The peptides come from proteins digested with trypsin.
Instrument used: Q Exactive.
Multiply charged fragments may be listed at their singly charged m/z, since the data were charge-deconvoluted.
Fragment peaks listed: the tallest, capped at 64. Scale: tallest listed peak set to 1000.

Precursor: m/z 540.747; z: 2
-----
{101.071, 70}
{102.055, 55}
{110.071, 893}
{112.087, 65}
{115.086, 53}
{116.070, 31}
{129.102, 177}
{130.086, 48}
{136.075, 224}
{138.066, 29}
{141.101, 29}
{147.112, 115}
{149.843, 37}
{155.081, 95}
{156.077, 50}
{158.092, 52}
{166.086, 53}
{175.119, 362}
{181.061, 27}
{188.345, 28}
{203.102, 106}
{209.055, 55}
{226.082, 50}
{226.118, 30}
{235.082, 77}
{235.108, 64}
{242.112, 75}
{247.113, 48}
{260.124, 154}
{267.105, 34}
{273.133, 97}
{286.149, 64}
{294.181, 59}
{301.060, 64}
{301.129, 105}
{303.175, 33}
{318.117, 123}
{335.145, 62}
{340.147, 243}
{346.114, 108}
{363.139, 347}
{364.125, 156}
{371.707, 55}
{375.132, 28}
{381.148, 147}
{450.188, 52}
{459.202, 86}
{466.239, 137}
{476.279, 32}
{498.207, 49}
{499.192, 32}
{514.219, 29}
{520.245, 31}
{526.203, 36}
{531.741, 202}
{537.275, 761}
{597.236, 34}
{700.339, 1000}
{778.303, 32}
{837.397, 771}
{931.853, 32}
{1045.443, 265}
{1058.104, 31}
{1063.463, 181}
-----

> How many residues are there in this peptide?
The peptide is 8 residues long.

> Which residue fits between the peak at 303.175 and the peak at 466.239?
The interval measures 163.064 and matches tyrosine (Y), residue mass 163.063.

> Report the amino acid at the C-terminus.
Arginine, written R.

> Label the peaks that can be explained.
175.12 -> y1, 303.18 -> y2, 466.24 -> y3, 537.28 -> y4, 700.34 -> y5, 837.40 -> y6, 381.15 -> b3, 778.30 -> b6, 158.09 -> y1-NH3, 286.15 -> y2-NH3, 520.25 -> y4-NH3, 226.08 -> b2-H2O, 363.14 -> b3-H2O, 364.13 -> b3-NH3, 526.20 -> b4-H2O, 597.24 -> b5-H2O, 102.06 -> a1, 531.74 -> prec-H2O++, 235.11 -> YA internal, 273.13 -> HY-CO internal, 301.13 -> HY internal, 101.07 -> imm. Q, 110.07 -> imm. H, 112.09 -> imm. R-NH3, 136.08 -> imm. Y

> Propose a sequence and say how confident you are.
{"ENHYAYQR": "very high, 99%"}

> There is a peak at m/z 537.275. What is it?
The peak at m/z 537.275 is assigned to y4, which represents the last 4 residues (AYQR), charge 1+.

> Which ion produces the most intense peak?
Peak m/z 700.339 -> y5: the last 5 residues (YAYQR), charge 1+.

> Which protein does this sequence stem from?
L-lactate dehydrogenase (cytochrome) (DASC09_058050, A0AAV5QVC4, Saccharomycopsis crataegensis), residues 142 to 149.

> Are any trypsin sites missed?
It has none.